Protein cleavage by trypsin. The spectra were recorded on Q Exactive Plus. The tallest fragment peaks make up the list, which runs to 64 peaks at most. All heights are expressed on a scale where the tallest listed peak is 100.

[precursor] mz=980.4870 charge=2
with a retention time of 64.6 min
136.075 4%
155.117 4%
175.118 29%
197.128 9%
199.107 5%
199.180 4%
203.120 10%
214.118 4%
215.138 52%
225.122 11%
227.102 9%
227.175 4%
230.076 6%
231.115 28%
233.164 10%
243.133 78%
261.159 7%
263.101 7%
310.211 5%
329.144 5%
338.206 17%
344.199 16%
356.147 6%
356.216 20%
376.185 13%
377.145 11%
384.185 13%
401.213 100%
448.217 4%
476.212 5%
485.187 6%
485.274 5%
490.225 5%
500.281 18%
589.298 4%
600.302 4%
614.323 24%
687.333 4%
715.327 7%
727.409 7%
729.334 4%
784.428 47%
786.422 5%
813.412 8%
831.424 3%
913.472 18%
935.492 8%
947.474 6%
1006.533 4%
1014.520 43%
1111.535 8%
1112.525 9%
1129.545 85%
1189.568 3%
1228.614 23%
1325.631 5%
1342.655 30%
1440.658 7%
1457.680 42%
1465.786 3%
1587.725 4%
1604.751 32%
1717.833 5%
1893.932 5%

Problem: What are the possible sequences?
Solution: ELLFDNVDTEGLNVPER
Match confidence: 0.99

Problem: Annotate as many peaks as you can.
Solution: 401.213 = y3, 1129.545 = y10, 243.133 = b2, 215.138 = a2, 784.428 = y7, 1014.520 = y9, 1457.680 = y13, 1604.751 = y14, 1342.655 = y12, 175.118 = y1, 614.323 = y5, 1228.614 = y11, 356.216 = b3, 913.472 = y8, 500.281 = y4, 338.206 = b3-H2O, 384.185 = y3-NH3, 376.185 = int(LFD), 377.145 = int(FDN), 225.122 = b2-H2O, 233.164 = int(LF-CO), 1112.525 = y10-NH3, 227.102 = int(PE), 197.128 = int(VP), 1111.535 = y10-H2O, 813.412 = b7-H2O, 715.327 = b6-NH3, 1440.658 = y13-NH3, 727.409 = y6, 263.101 = int(FD), 261.159 = int(LF), 230.076 = int(DN), 199.107 = int(PE-CO), 1325.631 = y12-NH3, 1717.833 = y15, 490.225 = int(LFDN), 485.274 = b4-H2O, 476.212 = int(FDNV), 329.144 = int(DNV), 199.180 = int(LL-CO), 227.175 = int(LL), 600.302 = b5-H2O, 214.118 = int(NV), 1587.725 = y14-NH3, 831.424 = b7

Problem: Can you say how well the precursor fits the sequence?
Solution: Calculated m/z: 980.4865; error: +0.5 ppm.

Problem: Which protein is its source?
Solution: Solute carrier protein 4 family (ptSLC4-4, L8B081), residues 288 to 304 (other genes whose proteins hold it: 1).